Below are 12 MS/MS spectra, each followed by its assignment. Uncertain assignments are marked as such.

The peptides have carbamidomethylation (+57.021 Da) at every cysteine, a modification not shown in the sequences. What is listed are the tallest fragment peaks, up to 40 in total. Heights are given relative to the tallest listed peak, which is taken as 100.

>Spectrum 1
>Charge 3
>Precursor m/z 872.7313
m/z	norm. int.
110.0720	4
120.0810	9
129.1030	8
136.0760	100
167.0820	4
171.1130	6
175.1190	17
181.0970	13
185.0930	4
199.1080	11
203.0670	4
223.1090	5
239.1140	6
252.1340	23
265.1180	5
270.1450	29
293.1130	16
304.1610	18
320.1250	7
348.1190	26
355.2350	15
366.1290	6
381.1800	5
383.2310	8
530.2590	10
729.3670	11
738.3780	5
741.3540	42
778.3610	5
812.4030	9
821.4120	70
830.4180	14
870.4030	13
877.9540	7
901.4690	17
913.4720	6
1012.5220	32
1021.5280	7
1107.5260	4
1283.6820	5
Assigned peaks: 175.1190 [y1] | 304.1610 [y2] | 530.2590 [y4] | 741.3540 [y6] | 778.3610 [y12^2+] | 870.4030 [y14^2+] | 203.0670 [b2] | 366.1290 [b3] | 1107.5260 [y9-98] | 729.3670 [y12-98^2+] | 821.4120 [y14-98^2+] | 877.9540 [y15-98^2+] | 913.4720 [y16-98^2+] | 1012.5220 [y18-98^2+] | 348.1190 [b3-18] | 167.0820 [int. PS-18] | 171.1130 [int. PT-28] | 181.0970 [int. PT-18] | 185.0930 [int. PS] | 199.1080 [int. PT] | 252.1340 [int. PTA-18] | 265.1180 [int. YE-28] | 270.1450 [int. PTA] | 293.1130 [int. YE] | 383.2310 [int. PTAI] | 136.0760 [Imm-Y]
Sequence: DSYEPTAIPSPPRPWT[+79.9663]PNPEER
Confidence in the match: 0.95
Modified residues: phosphorylation on T16 | Share of listed intensity explained: 81%

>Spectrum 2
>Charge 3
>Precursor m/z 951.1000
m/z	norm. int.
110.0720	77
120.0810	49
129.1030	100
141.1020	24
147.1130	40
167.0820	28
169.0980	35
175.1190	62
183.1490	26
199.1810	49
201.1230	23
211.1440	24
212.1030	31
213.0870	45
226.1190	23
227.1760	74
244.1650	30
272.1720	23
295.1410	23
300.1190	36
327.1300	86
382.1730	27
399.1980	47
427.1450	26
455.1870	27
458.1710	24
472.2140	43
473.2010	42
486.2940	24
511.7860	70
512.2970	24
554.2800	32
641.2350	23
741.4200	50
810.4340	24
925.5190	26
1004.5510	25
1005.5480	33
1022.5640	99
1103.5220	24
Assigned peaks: 175.1190 [y1] | 925.5190 [y9] | 1022.5640 [y10] | 511.7860 [y10^2+] | 810.4340 [y8-18] | 1004.5510 [y10-18] | 1005.5480 [y10-17] | 399.1980 [b5-98] | 110.0720 [Imm-H] | 120.0810 [Imm-F]
Sequence: SGKGS[+79.9663]PPSSVS[+79.9663]PVSMHFPPAPTTPVSR
Confidence in the match: 0.25
Competing matches: S[+79.9663]GKGSPPSSVS[+79.9663]PVSMHFPPAPTTPVSR (prob. 0.10); SGKGS[+79.9663]PPSSVSPVS[+79.9663]MHFPPAPTTPVSR (prob. 0.05); another sequence or form (prob. 0.60)
Positional isomers that this scan does not fully resolve.

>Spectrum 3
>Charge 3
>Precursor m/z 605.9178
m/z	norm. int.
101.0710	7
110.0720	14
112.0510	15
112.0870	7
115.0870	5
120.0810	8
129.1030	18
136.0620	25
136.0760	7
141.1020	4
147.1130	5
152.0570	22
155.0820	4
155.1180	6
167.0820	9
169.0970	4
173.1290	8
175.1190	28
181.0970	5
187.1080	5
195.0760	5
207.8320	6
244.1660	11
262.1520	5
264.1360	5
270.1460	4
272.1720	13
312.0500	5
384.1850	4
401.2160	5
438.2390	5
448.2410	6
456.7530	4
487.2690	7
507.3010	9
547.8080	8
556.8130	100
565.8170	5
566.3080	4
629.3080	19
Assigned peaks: 175.1190 [y1] | 401.2160 [y3] | 629.3080 [y5] | 384.1850 [y3-17] | 101.0710 [Imm-Q] | 112.0870 [Imm-R-17]
Sequence: RM[+15.9949]NSQS[+79.9663]QQMPMPER
Confidence in the match: 0.30
Competing matches: RMNS[+79.9663]QSQQM[+15.9949]PMPER (prob. 0.20); RM[+15.9949]NS[+79.9663]QSQQMPMPER (prob. 0.15); another sequence or form (prob. 0.35)
Positional isomers that this scan does not fully resolve.

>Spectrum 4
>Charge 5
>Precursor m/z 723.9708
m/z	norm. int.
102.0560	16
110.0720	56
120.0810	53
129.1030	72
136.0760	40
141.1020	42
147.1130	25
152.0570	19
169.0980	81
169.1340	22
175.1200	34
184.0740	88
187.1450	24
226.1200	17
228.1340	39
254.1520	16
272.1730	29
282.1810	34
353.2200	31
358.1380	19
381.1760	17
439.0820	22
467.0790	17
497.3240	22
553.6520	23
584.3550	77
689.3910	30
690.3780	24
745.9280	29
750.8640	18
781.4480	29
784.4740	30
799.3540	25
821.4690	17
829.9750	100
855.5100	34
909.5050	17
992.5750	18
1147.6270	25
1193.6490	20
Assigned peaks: 147.1130 [y1] | 584.3550 [y5] | 784.4740 [y7] | 855.5100 [y8] | 992.5750 [y9] | 1193.6490 [y11] | 689.3910 [y13^2+] | 745.9280 [y14^2+] | 781.4480 [y15^2+] | 829.9750 [y16^2+] | 553.6520 [y16^3+] | 228.1340 [b2] | 129.1030 [y1-18] | 821.4690 [y16-17^2+] | 799.3540 [b15-18^2+] | 141.1020 [int. AP-28] | 169.0980 [int. AP] | 226.1200 [int. PQ] | 282.1810 [int. PAL] | 353.2200 [int. APAL] | 358.1380 [int. NGDA] | 102.0560 [Imm-E] | 110.0720 [Imm-H]
Sequence: INGDAPSRPQT[+79.9663]PAETLASAPALALNSHASLPSRPK
Confidence in the match: 0.55
Competing matches: INGDAPS[+79.9663]RPQTPAETLASAPALALNSHASLPSRPK (prob. 0.25); INGDAPSRPQTPAETLAS[+79.9663]APALALNSHASLPSRPK (prob. 0.05); another sequence or form (prob. 0.15)
Positional isomers that this scan does not fully resolve.

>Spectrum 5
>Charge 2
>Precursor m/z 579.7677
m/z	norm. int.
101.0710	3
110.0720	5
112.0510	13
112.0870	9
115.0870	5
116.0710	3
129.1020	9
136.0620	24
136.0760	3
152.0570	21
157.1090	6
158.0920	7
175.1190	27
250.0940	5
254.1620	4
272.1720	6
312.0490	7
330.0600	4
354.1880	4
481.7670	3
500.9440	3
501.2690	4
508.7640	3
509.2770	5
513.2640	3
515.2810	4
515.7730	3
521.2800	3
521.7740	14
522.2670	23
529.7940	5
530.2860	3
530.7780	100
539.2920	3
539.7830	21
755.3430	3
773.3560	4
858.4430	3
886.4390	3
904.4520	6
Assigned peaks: 175.1190 [y1] | 157.1090 [y1-18] | 158.0920 [y1-17] | 501.2690 [y5-98] | 904.4520 [y10-98] | 354.1880 [b4-18] | 773.3560 [b9-98] | 886.4390 [b10-98] | 530.7780 [parent-98^2+] | 112.0870 [Imm-R-17]
Sequence: RGASSTGS[+79.9663]SLR
Confidence in the match: 0.30
Competing matches: RGASSTGSS[+79.9663]LR (prob. 0.25); RGASS[+79.9663]TGSSLR (prob. 0.20); RGASST[+79.9663]GSSLR (prob. 0.10); another sequence or form (prob. 0.15)
Positional isomers that this scan does not fully resolve.

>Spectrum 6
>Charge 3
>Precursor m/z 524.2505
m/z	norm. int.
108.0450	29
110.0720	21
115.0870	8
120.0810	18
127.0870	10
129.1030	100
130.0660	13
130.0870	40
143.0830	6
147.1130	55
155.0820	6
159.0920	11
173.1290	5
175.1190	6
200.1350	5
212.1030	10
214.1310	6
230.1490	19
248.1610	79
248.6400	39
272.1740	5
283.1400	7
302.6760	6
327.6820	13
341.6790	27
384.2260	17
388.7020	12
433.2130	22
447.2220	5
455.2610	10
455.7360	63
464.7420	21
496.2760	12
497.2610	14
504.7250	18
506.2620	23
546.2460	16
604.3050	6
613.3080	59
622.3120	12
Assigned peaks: 147.1130 [y1] | 248.1610 [y2] | 214.1310 [b3^2+] | 504.7250 [b7^2+] | 129.1030 [y1-18] | 130.0870 [y1-17] | 230.1490 [y2-18] | 496.2760 [b4-98] | 248.6400 [b4-98^2+] | 341.6790 [b5-98^2+] | 455.7360 [b7-98^2+] | 506.2620 [b8-98^2+] | 546.2460 [b8-18^2+] | 613.3080 [b10-98^2+] | 159.0920 [Imm-W]
Sequence: RRNS[+79.9663]WIDTVDTK
Confidence in the match: 0.99
Modified residues: phosphorylation on S4 | Share of listed intensity explained: 66%

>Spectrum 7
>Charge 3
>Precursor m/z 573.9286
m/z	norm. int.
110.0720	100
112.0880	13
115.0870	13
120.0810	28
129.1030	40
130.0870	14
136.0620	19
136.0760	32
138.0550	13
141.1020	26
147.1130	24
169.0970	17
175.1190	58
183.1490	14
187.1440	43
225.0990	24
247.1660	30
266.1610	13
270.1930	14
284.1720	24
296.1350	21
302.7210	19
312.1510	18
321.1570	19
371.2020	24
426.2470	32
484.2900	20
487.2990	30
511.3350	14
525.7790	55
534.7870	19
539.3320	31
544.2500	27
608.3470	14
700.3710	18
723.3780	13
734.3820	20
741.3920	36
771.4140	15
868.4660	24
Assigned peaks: 147.1130 [y1] | 284.1720 [y2] | 371.2020 [y3] | 484.2900 [y4] | 734.3820 [y6] | 270.1930 [b2] | 129.1030 [y1-18] | 130.0870 [y1-17] | 266.1610 [y2-18] | 426.2470 [b4-98] | 539.3320 [b5-98] | 741.3920 [b7-98] | 110.0720 [Imm-H] | 112.0880 [Imm-R-17] | 136.0760 [Imm-Y]
Sequence: RISS[+79.9663]ISDM[+15.9949]SYLSHK
Confidence in the match: 0.45
Competing matches: RIS[+79.9663]SISDM[+15.9949]SYLSHK (prob. 0.40); RISSIS[+79.9663]DM[+15.9949]SYLSHK (prob. 0.10)
Positional isomers that this scan does not fully resolve.

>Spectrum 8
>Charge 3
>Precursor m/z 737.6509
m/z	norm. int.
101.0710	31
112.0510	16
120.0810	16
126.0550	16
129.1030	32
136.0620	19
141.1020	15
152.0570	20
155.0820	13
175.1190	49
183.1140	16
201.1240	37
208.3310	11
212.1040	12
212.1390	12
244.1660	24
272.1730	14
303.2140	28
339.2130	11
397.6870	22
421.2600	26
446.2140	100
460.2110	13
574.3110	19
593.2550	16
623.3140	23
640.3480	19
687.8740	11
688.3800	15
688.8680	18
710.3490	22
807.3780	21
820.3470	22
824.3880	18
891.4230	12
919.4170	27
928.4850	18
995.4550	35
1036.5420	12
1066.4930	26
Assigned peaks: 175.1190 [y1] | 421.2600 [y3] | 623.3140 [y5] | 710.3490 [y6] | 824.3880 [y7] | 995.4550 [y9] | 1066.4930 [y10] | 593.2550 [b6] | 820.3470 [b9-98] | 919.4170 [b10-98] | 101.0710 [Imm-Q] | 120.0810 [Imm-F]
Sequence: PPPEGDSAS[+79.9663]VQAGNNSSDFVR
Confidence in the match: 0.55
Competing matches: PPPEGDS[+79.9663]ASVQAGNNSSDFVR (prob. 0.45)
Positional isomers that this scan does not fully resolve.

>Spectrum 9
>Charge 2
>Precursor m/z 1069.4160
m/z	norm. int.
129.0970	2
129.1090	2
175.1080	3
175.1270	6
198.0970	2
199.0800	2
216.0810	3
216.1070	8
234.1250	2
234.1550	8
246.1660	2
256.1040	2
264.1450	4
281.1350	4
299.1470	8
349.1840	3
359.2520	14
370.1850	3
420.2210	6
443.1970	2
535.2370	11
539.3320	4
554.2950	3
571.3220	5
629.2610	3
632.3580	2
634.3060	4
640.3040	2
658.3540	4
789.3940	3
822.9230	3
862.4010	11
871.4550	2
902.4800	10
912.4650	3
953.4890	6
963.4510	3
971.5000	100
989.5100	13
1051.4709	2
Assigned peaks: 535.2370 [y5] | 634.3060 [y6] | 862.4010 [y8] | 963.4510 [y9]
Sequence: NTTAGS[+79.9663]EGFDDTPMVDADSK
Confidence in the match: 0.25
Competing matches: NTTAGSEGFDDT[+79.9663]PMVDADSK (prob. 0.15); NTT[+79.9663]AGSEGFDDTPMVDADSK (prob. 0.10); NT[+79.9663]TAGSEGFDDTPMVDADSK (prob. 0.10); another sequence or form (prob. 0.40)
Positional isomers that this scan does not fully resolve.

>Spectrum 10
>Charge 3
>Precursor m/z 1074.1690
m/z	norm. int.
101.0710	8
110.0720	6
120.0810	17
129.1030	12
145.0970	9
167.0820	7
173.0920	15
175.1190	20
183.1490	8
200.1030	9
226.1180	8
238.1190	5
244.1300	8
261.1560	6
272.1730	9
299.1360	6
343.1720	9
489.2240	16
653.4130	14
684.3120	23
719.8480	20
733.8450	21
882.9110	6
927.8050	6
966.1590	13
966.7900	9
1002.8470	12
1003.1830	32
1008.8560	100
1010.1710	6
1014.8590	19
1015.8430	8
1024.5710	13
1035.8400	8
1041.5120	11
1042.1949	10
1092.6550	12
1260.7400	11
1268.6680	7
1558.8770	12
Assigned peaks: 653.4130 [y6] | 1092.6550 [y11] | 1260.7400 [y13] | 1558.8770 [y16] | 489.2240 [b4] | 129.1030 [y1-18] | 1041.5120 [parent-98^3+]
Sequence: NSMRPATES[+79.9663]REGS[+79.9663]VPNSPAPSAALPVGRPK
Confidence in the match: 0.15
Competing matches: NSMRPAT[+79.9663]ESREGS[+79.9663]VPNSPAPSAALPVGRPK (prob. 0.10); NSMRPAT[+79.9663]ES[+79.9663]REGSVPNSPAPSAALPVGRPK (prob. 0.10); NSMRPATESREGS[+79.9663]VPNS[+79.9663]PAPSAALPVGRPK (prob. 0.05); another sequence or form (prob. 0.60)
Positional isomers that this scan does not fully resolve.

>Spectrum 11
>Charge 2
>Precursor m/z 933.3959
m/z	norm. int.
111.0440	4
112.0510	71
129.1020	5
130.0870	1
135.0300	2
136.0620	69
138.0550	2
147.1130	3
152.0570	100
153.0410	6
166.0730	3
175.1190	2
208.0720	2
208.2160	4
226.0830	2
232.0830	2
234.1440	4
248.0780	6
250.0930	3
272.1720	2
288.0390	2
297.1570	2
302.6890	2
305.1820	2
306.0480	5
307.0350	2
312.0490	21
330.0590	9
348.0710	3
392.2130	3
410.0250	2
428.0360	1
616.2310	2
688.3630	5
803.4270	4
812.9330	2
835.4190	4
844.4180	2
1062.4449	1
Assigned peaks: 147.1130 [y1] | 234.1440 [y2] | 305.1820 [y3] | 392.2130 [y4] | 688.3630 [y7] | 129.1020 [y1-18] | 130.0870 [y1-17]
Sequence: AM[+15.9949]PS[+79.9663]RSLSAT[+79.9663]PAQSASK
Confidence in the match: 0.25
Competing matches: AM[+15.9949]PSRSLS[+79.9663]AT[+79.9663]PAQSASK (prob. 0.20); AM[+15.9949]PSRS[+79.9663]LSAT[+79.9663]PAQSASK (prob. 0.20); AM[+15.9949]PS[+79.9663]RSLS[+79.9663]ATPAQSASK (prob. 0.10); another sequence or form (prob. 0.25)
Positional isomers that this scan does not fully resolve.

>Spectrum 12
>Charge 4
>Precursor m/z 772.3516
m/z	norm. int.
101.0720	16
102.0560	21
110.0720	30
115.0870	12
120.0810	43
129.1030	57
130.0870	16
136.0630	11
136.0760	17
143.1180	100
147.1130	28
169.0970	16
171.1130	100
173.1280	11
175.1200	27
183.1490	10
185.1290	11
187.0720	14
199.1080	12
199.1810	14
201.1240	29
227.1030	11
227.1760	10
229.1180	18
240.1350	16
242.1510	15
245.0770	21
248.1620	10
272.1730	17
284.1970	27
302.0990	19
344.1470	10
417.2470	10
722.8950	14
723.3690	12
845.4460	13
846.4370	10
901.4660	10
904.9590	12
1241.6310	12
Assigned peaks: 147.1130 [y1] | 248.1620 [y2] | 171.1130 [b2] | 129.1030 [y1-18] | 130.0870 [y1-17] | 904.9590 [y16-98^2+] | 143.1180 [a2] | 302.0990 [int. DEG] | 344.1470 [int. VED] | 102.0560 [Imm-E] | 110.0720 [Imm-H]
Sequence: AVVEDEGISLS[+79.9663]PDS[+79.9663]PKKTEHTEDLTTK
Confidence in the match: 0.25
Competing matches: AVVEDEGISLS[+79.9663]PDSPKKTEHTEDLT[+79.9663]TK (prob. 0.05); AVVEDEGISLS[+79.9663]PDSPKKTEHT[+79.9663]EDLTTK (prob. 0.05); AVVEDEGIS[+79.9663]LSPDS[+79.9663]PKKTEHTEDLTTK (prob. 0.05); another sequence or form (prob. 0.60)
Positional isomers that this scan does not fully resolve.

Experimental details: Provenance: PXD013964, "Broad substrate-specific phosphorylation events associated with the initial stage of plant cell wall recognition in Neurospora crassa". The analysed material came from Neurospora crassa. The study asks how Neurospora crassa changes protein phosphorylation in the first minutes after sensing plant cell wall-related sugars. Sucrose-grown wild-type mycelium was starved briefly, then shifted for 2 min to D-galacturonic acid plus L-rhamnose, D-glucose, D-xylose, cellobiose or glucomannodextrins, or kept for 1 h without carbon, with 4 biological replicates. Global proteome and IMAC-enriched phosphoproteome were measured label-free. The protease here was trypsin. The experiment used Q Exactive as its mass spectrometer.